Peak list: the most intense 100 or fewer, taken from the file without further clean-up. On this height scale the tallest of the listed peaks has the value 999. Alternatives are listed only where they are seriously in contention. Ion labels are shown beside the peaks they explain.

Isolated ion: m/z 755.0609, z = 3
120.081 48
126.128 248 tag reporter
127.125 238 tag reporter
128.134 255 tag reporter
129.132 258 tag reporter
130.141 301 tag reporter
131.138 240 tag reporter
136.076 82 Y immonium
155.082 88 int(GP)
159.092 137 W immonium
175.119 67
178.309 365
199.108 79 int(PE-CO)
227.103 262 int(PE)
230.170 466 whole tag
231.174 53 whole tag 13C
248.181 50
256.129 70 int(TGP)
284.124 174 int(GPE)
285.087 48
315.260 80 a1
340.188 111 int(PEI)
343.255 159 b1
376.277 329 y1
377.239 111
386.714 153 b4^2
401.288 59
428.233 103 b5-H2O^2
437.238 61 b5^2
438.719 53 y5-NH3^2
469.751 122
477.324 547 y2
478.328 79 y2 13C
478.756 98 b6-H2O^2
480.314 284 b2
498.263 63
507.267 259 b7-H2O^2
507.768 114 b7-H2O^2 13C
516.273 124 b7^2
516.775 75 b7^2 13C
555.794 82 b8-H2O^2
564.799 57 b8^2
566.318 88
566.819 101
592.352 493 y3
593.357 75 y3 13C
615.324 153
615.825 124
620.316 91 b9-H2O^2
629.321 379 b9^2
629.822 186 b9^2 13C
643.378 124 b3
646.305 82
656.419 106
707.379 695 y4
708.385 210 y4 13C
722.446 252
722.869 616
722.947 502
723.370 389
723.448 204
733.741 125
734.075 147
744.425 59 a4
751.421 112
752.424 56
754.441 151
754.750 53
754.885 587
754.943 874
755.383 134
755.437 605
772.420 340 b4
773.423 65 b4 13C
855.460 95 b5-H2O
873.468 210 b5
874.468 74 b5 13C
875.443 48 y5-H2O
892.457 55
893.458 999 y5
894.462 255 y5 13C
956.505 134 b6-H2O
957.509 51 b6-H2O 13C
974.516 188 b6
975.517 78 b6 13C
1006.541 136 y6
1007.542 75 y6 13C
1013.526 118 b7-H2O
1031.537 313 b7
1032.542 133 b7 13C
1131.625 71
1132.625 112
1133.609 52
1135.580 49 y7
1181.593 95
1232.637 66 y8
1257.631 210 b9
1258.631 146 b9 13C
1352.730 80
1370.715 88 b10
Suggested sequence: (tmt)-IHYETTGPEIWDDTK(tmt) [0.99]
Calculated mass: 2262.1574 Da
Precursor error: +1.5 ppm
Explained intensity: 63%
Bonds covered: 14 of 14
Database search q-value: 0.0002
Residues the ladder does not order: none

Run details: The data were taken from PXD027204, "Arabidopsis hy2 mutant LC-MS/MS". The sample was prepared from Arabidopsis thaliana. Conditions of this sample: strain: Col-4; material: seedlings; genotype: wild type; medium: half-strength Murashige and Skoog, 1% sucrose, agar; fraction: 5. Peptides were produced with trypsin as the protease. Which instrument and fragmentation? Orbitrap Fusion Lumos and HCD.